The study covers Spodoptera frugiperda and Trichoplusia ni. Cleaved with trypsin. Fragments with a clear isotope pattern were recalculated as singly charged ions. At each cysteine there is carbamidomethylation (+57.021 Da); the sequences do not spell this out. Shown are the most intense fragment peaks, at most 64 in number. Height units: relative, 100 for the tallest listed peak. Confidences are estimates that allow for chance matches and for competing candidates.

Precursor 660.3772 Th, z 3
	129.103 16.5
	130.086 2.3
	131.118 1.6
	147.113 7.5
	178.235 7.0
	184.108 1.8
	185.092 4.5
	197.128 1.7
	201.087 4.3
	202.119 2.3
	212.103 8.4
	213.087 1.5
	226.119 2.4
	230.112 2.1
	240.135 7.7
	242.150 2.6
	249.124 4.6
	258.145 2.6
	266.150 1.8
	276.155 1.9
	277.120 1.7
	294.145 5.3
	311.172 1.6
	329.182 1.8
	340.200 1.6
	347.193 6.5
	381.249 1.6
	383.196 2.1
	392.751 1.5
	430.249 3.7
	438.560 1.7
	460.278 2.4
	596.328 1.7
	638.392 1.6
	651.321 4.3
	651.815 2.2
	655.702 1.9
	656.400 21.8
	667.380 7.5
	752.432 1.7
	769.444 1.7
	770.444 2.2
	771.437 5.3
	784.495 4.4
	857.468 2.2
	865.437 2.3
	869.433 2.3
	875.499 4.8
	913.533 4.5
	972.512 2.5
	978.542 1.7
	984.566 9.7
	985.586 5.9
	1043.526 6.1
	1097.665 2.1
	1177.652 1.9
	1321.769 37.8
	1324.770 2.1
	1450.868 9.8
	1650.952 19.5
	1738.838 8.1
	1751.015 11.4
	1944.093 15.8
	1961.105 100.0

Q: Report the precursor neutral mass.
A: 1978.110 Da, from (m/z − 1.00728) × 3.

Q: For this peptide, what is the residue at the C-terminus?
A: Lysine (K)

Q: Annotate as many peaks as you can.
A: 147.113 (y1) | 276.155 (y2) | 347.193 (y3) | 460.278 (y4) | 656.400 (y6) | 784.495 (y7) | 392.751 (y7(2+)) | 913.533 (y8) | 984.566 (y9) | 1097.665 (y10) | 1450.868 (y13) | 1650.952 (y15) | 875.499 (y16(2+)) | 230.112 (b2) | 329.182 (b3) | 129.103 (y1-H2O) | 130.086 (y1-NH3) | 258.145 (y2-H2O) | 638.392 (y6-H2O) | 212.103 (b2-H2O) | 213.087 (b2-NH3) | 311.172 (b3-H2O) | 383.196 (b4-NH3) | 865.437 (b8-NH3) | 978.542 (b9-NH3) | 202.119 (a2) | 381.249 (int. PVIA) | 667.380 (int. PQIAEK)

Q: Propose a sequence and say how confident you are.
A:
  QTVAEKPQIAEKPVIAEK [confident, 99%]

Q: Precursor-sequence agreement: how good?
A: Compared with the calculated m/z (660.3772), the error amounts to -0.1 ppm.

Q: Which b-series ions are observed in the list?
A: b2 and b3.

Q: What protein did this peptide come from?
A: Vacuolar protein sorting-associated protein 26 (LOC113505141, A0A7E5WTK7, Trichoplusia ni), residues 403 to 420.

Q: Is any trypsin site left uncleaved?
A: Zero missed sites.